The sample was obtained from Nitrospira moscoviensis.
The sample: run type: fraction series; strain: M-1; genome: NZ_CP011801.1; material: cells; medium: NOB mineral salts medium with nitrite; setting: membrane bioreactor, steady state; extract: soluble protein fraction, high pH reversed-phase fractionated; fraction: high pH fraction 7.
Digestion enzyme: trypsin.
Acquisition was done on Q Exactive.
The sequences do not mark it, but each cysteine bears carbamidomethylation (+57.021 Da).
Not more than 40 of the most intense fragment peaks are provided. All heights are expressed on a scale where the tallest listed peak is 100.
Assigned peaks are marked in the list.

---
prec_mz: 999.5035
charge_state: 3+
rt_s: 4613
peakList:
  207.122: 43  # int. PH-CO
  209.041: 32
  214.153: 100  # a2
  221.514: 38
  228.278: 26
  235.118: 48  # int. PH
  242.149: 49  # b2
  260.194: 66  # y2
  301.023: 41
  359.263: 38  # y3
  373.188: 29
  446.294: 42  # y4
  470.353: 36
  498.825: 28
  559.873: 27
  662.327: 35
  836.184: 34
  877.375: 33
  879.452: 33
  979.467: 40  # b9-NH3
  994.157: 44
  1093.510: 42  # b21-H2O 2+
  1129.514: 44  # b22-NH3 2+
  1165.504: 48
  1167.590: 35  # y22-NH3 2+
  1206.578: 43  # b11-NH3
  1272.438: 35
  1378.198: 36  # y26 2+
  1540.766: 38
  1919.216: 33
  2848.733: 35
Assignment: QIFGAEHVNVQPHSGSQANMAAYLSVLK
Estimated probability: 0.60
Competing matches: something unlisted (prob. 0.40)
Precursor neutral mass: 2995.489 Da